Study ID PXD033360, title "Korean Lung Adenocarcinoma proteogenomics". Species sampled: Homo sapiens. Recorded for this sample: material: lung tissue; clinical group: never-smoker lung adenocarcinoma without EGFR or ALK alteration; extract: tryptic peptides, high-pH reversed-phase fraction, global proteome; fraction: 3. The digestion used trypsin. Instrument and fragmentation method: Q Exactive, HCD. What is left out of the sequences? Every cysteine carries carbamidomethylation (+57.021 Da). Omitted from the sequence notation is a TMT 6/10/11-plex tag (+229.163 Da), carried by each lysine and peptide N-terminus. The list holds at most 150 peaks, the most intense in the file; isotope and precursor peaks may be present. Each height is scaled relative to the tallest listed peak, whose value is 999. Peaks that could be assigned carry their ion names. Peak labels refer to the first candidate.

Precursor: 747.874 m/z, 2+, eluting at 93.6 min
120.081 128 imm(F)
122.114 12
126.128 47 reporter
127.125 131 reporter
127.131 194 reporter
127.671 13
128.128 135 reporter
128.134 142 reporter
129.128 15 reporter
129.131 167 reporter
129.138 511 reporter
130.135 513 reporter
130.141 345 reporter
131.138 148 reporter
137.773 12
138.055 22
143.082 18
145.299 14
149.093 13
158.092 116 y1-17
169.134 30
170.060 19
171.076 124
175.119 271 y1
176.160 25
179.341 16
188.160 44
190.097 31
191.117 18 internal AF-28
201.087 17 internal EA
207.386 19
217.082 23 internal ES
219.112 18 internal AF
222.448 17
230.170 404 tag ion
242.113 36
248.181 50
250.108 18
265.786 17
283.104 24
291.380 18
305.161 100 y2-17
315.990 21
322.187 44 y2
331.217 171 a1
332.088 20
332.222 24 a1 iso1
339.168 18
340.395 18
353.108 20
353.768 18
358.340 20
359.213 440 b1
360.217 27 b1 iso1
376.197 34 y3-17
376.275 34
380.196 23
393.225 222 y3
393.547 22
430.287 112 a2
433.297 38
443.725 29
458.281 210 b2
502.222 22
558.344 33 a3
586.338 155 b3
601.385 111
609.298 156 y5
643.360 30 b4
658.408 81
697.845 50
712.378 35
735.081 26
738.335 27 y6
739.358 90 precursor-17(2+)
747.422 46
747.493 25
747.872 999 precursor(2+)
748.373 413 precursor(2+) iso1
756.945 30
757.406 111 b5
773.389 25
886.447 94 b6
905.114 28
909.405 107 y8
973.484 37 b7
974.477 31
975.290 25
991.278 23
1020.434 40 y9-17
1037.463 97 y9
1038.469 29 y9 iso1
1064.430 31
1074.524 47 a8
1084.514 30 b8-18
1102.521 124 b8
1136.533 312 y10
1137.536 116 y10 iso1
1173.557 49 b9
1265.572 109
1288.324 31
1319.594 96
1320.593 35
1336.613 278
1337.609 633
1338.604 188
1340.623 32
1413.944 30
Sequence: EVQGNESEAFR
Conf.: high
Formula: C60[13C]4H100N17[15N]O23; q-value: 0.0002